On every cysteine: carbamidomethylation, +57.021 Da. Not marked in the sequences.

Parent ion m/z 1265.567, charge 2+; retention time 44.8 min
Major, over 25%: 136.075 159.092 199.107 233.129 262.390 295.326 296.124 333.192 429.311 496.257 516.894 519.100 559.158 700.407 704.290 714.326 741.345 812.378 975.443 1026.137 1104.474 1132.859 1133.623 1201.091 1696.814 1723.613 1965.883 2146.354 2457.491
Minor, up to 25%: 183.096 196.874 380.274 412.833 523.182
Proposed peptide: YPTDTGSNTYLNVEYAMNYWK, 0.90
Modifications: none
Share of listed intensity explained: 42%
Fragment matches:
m/z 136.08: imm(Y)
m/z 333.19: y2
m/z 233.13: a2
m/z 975.44: y7
m/z 812.38: y6
m/z 741.35: y5
m/z 704.29: b7-18
m/z 496.26: y3
m/z 1104.47: y8
m/z 159.09: imm(W)
m/z 199.11: internal PT

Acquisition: Protein digestion was performed with trypsin. Mass spectrometer used: Q Exactive.